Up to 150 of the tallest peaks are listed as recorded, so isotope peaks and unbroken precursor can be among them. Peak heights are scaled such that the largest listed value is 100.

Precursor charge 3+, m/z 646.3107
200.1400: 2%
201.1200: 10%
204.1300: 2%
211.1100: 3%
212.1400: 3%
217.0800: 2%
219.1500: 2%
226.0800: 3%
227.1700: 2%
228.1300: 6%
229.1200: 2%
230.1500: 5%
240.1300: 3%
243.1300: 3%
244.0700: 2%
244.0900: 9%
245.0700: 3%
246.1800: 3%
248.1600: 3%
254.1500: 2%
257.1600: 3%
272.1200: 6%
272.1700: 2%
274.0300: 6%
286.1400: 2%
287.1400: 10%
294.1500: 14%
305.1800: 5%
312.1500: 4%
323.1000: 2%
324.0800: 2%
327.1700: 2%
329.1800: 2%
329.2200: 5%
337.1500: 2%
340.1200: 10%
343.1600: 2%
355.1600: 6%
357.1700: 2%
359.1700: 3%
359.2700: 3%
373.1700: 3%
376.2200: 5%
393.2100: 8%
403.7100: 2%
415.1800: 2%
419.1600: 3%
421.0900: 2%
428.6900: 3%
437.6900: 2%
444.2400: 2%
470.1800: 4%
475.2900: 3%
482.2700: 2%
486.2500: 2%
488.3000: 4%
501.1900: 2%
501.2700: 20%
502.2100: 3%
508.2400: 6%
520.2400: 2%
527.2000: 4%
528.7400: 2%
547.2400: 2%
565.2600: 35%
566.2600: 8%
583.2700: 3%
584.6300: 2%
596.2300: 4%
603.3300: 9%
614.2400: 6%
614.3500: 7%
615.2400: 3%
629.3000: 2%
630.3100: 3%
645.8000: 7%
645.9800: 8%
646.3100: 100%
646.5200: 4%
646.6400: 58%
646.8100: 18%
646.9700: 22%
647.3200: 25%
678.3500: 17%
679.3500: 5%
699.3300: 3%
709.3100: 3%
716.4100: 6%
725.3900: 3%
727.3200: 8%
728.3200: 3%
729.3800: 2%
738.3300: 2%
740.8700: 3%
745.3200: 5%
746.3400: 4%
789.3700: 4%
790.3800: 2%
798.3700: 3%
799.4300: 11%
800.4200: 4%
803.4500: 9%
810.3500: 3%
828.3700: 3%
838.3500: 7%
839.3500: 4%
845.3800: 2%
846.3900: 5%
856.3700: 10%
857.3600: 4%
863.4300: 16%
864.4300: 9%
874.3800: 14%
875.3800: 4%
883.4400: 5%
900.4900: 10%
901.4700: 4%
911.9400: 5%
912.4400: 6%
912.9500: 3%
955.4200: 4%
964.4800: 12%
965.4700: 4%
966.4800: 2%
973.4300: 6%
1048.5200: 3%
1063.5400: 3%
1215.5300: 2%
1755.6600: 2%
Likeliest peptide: EDKDGSLEVTGQLGDVM[+15.9949]K, probability 0.99
Intensity explained: 55%; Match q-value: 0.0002; From protein: Lon protease homolog, mitochondrial (Lonp1, Q924S5); Position in protein: 784-801; Neutral mass: 1935.910 Da; Residues whose order the peaks leave open: E1-K3, D4-L7, M17-K18
Peak identities:
ion	m/z
a2	217.0800
y2-CH4SO	230.1500
internal LGD	286.1400
y2	294.1500
b3-H2O	355.1600
b3	373.1700
y3	393.2100
y7++	403.7100
internal GDVM[+15.9949]	419.1600
b8-H2O++	428.6900
b8++	437.6900
y4-CH4SO	444.2400
b4-H2O	470.1800
y4	508.2400
b5-H2O	527.2000
b10-H2O++	528.7400
y5	565.2600
y5 M+1	566.2600
b6-H2O	614.2400
y6-CH4SO	614.3500
b6-H2O M+1	615.2400
p+++	646.3100
p+++ M+1	646.6400
p+++ M+2	646.9700
y6	678.3500
y6 M+1	679.3500
b7-H2O	727.3200
b7-H2O M+1	728.3200
b7	745.3200
y7-NH3	789.3700
y7-NH3 M+1	790.3800
y8-CH4SO	799.4300
y8-NH3	846.3900
b8-H2O	856.3700
b8-NH3	857.3600
y8	863.4300
y8 M+1	864.4300
b8	874.3800
b8 M+1	875.3800
b9-H2O	955.4200
y9	964.4800
b9	973.4300
y10	1063.5400

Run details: Source organism: Rattus norvegicus. Protein cleavage by trypsin. Run on Q Exactive HF-X.